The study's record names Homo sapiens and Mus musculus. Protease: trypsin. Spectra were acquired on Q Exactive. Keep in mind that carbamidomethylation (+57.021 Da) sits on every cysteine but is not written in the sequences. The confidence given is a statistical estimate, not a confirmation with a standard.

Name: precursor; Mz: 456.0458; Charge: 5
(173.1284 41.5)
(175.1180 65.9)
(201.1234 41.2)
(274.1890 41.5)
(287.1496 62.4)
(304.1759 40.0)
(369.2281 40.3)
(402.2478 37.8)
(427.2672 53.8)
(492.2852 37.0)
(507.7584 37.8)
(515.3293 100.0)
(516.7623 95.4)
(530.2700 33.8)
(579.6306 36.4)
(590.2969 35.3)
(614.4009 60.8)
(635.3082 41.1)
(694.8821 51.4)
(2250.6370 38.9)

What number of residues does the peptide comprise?
Peptide length = 19 residues.

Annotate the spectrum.
y1 +R	175.1180
y2 +V	274.1890
y3 +Q	402.2478
y4 +I	515.3293
y5 +V	614.4009
y12 2+	694.8821
b2 +FR	304.1759
b4 +PE	530.2700
b9 2+	516.7623
y7-H2O 2+	427.2672
y8-NH3 2+	492.2852
b2-NH3	287.1496
b9-H2O 2+	507.7584

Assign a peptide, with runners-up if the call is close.
  FRPEETKSGPFEEKVIQVR - 99%